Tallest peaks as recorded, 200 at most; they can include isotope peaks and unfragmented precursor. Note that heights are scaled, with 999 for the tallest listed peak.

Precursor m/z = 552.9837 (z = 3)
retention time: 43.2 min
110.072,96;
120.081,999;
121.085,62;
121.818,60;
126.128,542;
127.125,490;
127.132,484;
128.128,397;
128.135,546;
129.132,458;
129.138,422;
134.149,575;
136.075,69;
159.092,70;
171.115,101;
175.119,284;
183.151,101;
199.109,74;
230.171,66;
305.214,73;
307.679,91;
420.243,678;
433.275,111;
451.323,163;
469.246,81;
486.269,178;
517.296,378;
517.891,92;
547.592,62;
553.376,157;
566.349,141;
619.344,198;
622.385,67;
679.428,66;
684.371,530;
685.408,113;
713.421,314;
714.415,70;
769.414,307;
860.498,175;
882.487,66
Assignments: 175.119 is y1; 486.269 is y4; 684.371 is y6; 619.344 is y11++; 420.243 is b1; 517.296 is b2; 713.421 is b4; 860.498 is b5; 469.246 is y4-NH3; 171.115 is internal PT-CO; 199.109 is internal PT; 120.081 is immonium F; 305.214 is intact tag; 126.128 is tag reporter; 127.125 is tag reporter; 127.132 is tag reporter; 128.128 is tag reporter; 128.135 is tag reporter; 129.132 is tag reporter; 129.138 is tag reporter; 134.149 is tag reporter; 121.085 is immonium F isotope
Candidate: (tmtpro)-DPPVFIPTPVDR (confident)
PTMs: a TMTpro tag on the N-terminus
Formula: C71[13C]7H122N16[15N]2O21
Theoretical neutral mass: 1655.9207 Da
Precursor mass error: +5.1 ppm
Intensity explained: 80%
Cleavages seen: 7 of 11
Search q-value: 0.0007
Protein match: MKIAA0225 protein (Nup205, Q6ZQG1)
Location: 1663-1674
Order taken from the database: P3-V4, P7-T8, P9-D11

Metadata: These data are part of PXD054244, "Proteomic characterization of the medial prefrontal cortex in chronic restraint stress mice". The sample was prepared from Mus musculus. Sample conditions: material: medial prefrontal cortex. Digestion: trypsin. Which instrument? Orbitrap Fusion Lumos.